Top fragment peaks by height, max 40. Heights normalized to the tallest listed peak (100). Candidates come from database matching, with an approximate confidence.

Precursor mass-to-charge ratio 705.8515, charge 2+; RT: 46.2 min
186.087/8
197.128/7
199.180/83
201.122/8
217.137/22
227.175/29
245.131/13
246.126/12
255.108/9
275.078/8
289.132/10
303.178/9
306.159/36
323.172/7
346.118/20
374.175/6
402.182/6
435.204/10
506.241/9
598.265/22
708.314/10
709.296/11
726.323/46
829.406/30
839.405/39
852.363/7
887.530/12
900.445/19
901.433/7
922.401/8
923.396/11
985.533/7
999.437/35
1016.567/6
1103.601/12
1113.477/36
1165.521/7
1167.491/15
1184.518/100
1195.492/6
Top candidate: LIANC[Carbamidomethyl]IQYEMR [very strong, 99%]
Modified residues: carbamidomethylation on C5 | Matched intensity: 69% | Cleavages seen: 8 of 10 | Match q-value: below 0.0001 | From protein: Adenylate kinase (LMXM_23_1690, E9AWG6) | Location: 164-174 | Taxon: Leishmania mexicana | Measured neutral mass: 1409.688 Da | Residues whose order the peaks leave open: M10-R11
Explained peaks: {"y2": 306.159, "y3": 435.204, "y4": 598.265, "y5": 726.323, "y6": 839.405, "y7": 999.437, "y8": 1113.477, "y9": 1184.518, "b2": 227.175, "y2-NH3": 289.132, "y5-H2O": 708.314, "y5-NH3": 709.296, "y9-NH3": 1167.491, "a2": 199.180, "internal AN": 186.087, "internal NC[Carbamidomethyl]": 275.078, "internal ANC[Carbamidomethyl]": 346.118, "internal C[Carbamidomethyl]IQ": 402.182}

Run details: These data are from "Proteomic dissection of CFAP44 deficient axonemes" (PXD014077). Source species: Leishmania mexicana MHOM/GT/2001/U1103. Promastigotes extracted with 1% octylglucoside, then 1M NaCl; flagellar skeletons purified by sucrose gradient centrifugation; FASP tryptic digestion; LC-MS/MS on Q Exactive; label-free quantitation (SINQ). Recorded for this sample: strain: MHOM/GT/2001/U1103 Cas9 T7; material: flagellar skeletons (axonemes) of promastigotes; genotype: parental (Cas9 T7); extract: detergent- and salt-insoluble flagellar skeleton fraction. Proteins were proteolysed with trypsin. Precursors were fragmented using HCD; instrument: Q Exactive.